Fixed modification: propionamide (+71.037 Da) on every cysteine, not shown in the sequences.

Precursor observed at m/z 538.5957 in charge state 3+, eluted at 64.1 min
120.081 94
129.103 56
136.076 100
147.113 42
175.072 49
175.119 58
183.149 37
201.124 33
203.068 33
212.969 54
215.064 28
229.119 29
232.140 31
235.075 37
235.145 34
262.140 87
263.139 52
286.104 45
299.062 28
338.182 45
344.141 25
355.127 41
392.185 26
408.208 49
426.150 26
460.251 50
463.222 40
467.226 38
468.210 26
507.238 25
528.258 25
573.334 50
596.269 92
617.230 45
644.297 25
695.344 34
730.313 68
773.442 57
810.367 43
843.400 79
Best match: VYEAIDLDVEEYR, 99%
Mods: none | Molecular formula: C72H108N16O26 | Bonds covered: 9 of 12 | Order taken from the database: V1-Y2, I5-L7
Interpreted peaks:
175.119 → y1
338.182 → y2
467.226 → y3
596.269 → y4
695.344 → y5
810.367 → y6
263.139 → b2
392.185 → b3
463.222 → b4
235.145 → a2
136.076 → immonium Y

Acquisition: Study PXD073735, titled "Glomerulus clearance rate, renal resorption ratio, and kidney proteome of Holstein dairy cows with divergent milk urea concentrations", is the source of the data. Taxonomy: Bos taurus. The digesting enzyme was trypsin. The experiment used Q Exactive HF as its mass spectrometer.